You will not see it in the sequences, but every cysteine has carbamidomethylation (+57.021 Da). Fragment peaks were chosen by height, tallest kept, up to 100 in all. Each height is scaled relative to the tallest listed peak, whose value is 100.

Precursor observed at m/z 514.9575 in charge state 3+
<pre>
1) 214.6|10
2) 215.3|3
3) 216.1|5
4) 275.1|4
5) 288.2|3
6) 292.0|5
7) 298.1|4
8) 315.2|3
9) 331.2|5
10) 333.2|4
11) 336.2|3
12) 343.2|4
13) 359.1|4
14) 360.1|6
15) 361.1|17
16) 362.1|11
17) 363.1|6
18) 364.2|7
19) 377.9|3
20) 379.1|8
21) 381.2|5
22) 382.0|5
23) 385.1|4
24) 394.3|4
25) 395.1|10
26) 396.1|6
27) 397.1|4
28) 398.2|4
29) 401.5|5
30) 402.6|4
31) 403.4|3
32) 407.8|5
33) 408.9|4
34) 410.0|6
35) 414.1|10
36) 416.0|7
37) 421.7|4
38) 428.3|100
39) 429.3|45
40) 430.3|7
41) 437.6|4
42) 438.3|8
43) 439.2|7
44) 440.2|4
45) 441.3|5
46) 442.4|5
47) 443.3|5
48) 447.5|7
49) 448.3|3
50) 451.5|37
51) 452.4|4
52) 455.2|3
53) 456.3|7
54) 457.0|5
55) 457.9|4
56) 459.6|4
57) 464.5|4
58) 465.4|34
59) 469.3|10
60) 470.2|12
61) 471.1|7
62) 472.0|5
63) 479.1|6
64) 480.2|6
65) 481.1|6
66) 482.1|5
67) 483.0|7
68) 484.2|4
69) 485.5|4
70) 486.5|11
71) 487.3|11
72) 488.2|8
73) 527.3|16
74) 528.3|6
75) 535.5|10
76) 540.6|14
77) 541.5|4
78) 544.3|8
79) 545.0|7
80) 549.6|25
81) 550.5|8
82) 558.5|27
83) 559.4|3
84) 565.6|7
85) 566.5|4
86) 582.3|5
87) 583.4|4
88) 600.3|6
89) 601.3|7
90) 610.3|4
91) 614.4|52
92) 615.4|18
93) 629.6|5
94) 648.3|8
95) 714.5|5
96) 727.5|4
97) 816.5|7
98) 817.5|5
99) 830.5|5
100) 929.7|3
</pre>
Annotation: 331.2 -> y3, 428.3 -> y4, 214.6 -> y4(2+), 527.3 -> y5, 614.4 -> y6, 727.5 -> y7, 216.1 -> b2, 315.2 -> b3, 414.1 -> b4, 816.5 -> b9, 465.4 -> b10(2+), 558.5 -> b12(2+), 469.3 -> y10-H2O(2+), 549.6 -> b12-H2O(2+), 528.3 -> y5 iso1, 615.4 -> y6 iso1
Possible identities:
1. SKVVSSGGNISVPVGR - 0.99
Elemental formula: C65H115N21O22
Mass error: -1.2 ppm
Matched intensity: 37%
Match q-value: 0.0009

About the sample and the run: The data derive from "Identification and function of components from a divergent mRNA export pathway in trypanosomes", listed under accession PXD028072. Biological source: Trypanosoma cruzi Dm28c. Sample details: strain: Dm28c; genotype: wild type. Digested with trypsin. The mass spectrometer was LTQ Orbitrap XL ETD. Fragment tolerance: 0.5 m/z.